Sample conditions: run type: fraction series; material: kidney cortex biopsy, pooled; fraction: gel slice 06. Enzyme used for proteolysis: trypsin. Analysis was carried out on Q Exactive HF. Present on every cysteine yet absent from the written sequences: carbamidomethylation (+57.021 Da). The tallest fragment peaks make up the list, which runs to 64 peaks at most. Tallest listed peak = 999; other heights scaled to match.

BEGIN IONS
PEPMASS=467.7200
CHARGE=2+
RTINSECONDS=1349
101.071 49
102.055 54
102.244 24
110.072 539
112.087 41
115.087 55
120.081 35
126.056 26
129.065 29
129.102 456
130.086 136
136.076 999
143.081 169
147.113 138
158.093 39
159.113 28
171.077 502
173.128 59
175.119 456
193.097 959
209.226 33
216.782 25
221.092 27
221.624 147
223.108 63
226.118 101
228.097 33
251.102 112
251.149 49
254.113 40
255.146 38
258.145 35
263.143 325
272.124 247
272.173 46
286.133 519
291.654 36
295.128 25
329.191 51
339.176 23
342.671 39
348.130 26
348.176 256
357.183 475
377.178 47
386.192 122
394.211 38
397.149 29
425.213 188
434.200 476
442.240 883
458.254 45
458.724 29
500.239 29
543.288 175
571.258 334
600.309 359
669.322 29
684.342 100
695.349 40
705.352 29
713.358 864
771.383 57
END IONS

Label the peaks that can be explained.
175.119: y1 +R; 377.178: y3 +SD; 434.200: y4 +G; 571.258: y5 +H; 286.133: y5^2; 684.342: y6 +L; 342.671: y6^2; 386.192: y7^2 +S; 251.102: b2 +YS; 158.093: y1-NH3; 223.108: a2; 397.149: internal-HGSD; 110.072: H immonium; 112.087: R-NH3 immonium; 136.076: Y immonium

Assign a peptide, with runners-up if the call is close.
* YSLHGSDR - 90%

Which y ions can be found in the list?
y1, y3, y4, y5, y6 and y7.

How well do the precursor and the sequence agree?
theoretical_mz=467.7225; error=-5.3 ppm.

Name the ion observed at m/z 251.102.
The peak at m/z 251.102 is b2: the first 2 residues (YS), charge 1+.